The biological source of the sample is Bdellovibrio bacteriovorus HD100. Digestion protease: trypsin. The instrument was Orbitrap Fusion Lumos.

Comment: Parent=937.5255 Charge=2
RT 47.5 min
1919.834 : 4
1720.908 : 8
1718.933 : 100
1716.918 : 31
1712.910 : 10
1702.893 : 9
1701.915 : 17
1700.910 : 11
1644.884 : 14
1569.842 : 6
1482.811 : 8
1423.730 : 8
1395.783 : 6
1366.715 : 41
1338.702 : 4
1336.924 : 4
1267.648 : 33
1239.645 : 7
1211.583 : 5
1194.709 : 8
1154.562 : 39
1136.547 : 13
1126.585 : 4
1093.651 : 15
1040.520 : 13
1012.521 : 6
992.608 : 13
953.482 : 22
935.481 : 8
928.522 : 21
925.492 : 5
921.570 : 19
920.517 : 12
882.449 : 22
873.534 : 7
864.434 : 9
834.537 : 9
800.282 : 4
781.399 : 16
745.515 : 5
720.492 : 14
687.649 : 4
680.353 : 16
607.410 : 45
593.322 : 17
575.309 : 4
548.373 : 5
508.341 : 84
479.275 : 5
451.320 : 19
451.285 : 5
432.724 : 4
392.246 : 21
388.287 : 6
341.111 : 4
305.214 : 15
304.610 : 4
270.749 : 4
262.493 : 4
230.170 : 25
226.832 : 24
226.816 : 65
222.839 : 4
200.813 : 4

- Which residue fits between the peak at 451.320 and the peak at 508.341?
  Gap: 57.021 | Match: glycine (G) | Residue mass: 57.021

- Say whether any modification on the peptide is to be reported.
  Yes, specifically a TMTpro tag on the N-terminus and a TMTpro tag on K13.

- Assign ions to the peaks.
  {"305.214": "tag ion", "392.246": "b1", "451.285": "a2", "451.320": "y1", "479.275": "b2", "508.341": "y2", "575.309": "b3-H2O", "593.322": "b3", "607.410": "y3", "680.353": "b4", "720.492": "y4", "781.399": "b5", "834.537": "y5", "864.434": "b6-H2O", "882.449": "b6", "921.570": "y6", "925.492": "a7", "928.522": "p-H2O++", "935.481": "b7-H2O", "953.482": "b7", "992.608": "y7", "1012.521": "a8", "1040.520": "b8", "1093.651": "y8", "1136.547": "b9-H2O", "1154.562": "b9", "1194.709": "y9", "1239.645": "a10", "1267.648": "b10", "1366.715": "b11", "1395.783": "y11", "1423.730": "b12", "1482.811": "y12"}

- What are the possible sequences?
  (+304.21)-SSNSTTASNIVGK(+304.21)
Estimated probability: 99%

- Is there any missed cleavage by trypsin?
  No, none.